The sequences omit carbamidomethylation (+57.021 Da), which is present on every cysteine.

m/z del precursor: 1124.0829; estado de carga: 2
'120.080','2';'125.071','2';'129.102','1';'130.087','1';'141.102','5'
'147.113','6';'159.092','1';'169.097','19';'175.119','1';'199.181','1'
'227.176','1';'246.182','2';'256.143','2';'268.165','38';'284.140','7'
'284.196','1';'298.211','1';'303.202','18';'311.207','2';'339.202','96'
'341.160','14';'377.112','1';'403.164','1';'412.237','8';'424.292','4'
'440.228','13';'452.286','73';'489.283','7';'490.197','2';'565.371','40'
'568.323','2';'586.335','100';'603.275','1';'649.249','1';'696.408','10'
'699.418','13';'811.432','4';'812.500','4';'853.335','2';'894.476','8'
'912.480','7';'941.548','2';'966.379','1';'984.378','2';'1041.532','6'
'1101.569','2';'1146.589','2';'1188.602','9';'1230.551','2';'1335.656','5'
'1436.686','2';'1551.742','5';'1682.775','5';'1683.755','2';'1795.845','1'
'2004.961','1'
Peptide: (+26.02)-AAVALLMDTFSCELLPWGVK, probable
Mass error: +1.5 ppm | Taxon: Homo sapiens | Measured neutral mass: 2246.151 Da | Order taken from the database: A1-A2
Matched peaks: 586.34 -> y5, 339.20 -> b4, 452.29 -> b5, 565.37 -> b6, 268.17 -> b3, 169.10 -> b2, 303.20 -> y3, 341.16 -> internal PWG, 440.23 -> internal PWGV, 699.42 -> y6, 696.41 -> b7, 1188.60 -> y10, 894.48 -> b9-H2O, 489.28 -> y4, 284.14 -> internal PW, 912.48 -> b9, 1041.53 -> b10-H2O, 147.11 -> y1, 1335.66 -> y11, 1551.74 -> y13, 141.10 -> a2, 1682.78 -> y14, 811.43 -> b8, 424.29 -> a5, 812.50 -> y7, 256.14 -> internal PW-CO, 1101.57 -> y9, 490.20 -> internal SCEL, 246.18 -> y2, 311.21 -> a4, 941.55 -> y8, 1146.59 -> b11, 120.08 -> immonium F, 1795.85 -> y15, 129.10 -> y1-H2O, 199.18 -> internal LL-CO, 284.20 -> internal VAL, 377.11 -> internal SCE, 298.21 -> internal ALL, 227.18 -> internal LL, 403.16 -> internal CEL, 130.09 -> y1-NH3, 159.09 -> immonium W

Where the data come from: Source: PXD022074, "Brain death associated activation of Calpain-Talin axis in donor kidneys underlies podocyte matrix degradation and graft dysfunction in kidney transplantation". In terms of species, the sample is from Homo sapiens. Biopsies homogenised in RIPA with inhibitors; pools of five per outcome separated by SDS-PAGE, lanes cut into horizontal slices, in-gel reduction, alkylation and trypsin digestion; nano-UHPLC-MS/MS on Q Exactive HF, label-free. Sample details: run type: fraction series; material: kidney cortex biopsy, pooled; fraction: gel slice 15. The proteins were cleaved with trypsin. Mass spectrometer used: Q Exactive HF.